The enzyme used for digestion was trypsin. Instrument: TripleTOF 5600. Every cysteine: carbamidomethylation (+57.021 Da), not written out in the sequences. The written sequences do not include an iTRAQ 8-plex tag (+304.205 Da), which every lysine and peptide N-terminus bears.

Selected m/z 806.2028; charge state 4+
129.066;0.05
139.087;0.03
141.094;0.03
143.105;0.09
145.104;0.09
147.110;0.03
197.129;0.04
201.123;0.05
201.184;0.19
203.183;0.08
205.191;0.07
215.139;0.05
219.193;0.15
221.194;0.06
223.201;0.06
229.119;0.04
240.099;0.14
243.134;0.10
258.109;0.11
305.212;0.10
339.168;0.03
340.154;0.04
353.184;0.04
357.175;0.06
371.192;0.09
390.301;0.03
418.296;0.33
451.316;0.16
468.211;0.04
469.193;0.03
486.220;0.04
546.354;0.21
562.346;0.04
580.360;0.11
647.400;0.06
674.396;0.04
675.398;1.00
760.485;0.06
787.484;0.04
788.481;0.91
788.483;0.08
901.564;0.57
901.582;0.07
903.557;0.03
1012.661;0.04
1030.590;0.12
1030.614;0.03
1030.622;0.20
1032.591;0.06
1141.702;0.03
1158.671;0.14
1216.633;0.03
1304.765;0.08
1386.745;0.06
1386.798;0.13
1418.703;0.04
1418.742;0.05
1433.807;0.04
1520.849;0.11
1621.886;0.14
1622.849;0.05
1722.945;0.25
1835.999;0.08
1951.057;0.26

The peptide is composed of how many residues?
19 residues long.

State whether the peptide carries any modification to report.
No modification to report.

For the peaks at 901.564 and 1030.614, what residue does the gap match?
Peak-to-peak difference 129.050; matches glutamate (E), residue mass 129.043.

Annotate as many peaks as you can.
m/z 451.316: y1
m/z 580.360: y2
m/z 1012.661: y3
m/z 1141.702: y4
m/z 1304.765: y5
m/z 1433.807: y6
m/z 1520.849: y7
m/z 1621.886: y8
m/z 1722.945: y9
m/z 1835.999: y10
m/z 1951.057: y11
m/z 418.296: b1
m/z 546.354: b2
m/z 675.398: b3
m/z 788.481: b4
m/z 901.564: b5
m/z 1030.614: b6
m/z 1158.671: b7
m/z 562.346: y2-H2O
m/z 390.301: a1
m/z 647.400: a3
m/z 760.485: a4
m/z 197.129: internal IT-H2O
m/z 201.123: internal LD-CO
m/z 215.139: internal IT
m/z 229.119: internal LD
m/z 240.099: internal QE-H2O
m/z 243.134: internal EI
m/z 258.109: internal QE
m/z 353.184: internal QEI-H2O
m/z 357.175: internal QLD
m/z 371.192: internal QEI
m/z 486.220: internal EQLD
m/z 305.212: whole tag

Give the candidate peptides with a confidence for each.
IQEIIEQLDITTSEYEKEK
Confidence: 99%

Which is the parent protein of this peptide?
60 kDa heat shock protein, mitochondrial (A0ABI7YC12), residues 361 to 379.

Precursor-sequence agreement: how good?
Compared with the calculated m/z (806.2034), the error amounts to -0.8 ppm.

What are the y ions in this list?
y1, y2, y3, y4, y5, y6, y7, y8, y9, y10 and y11.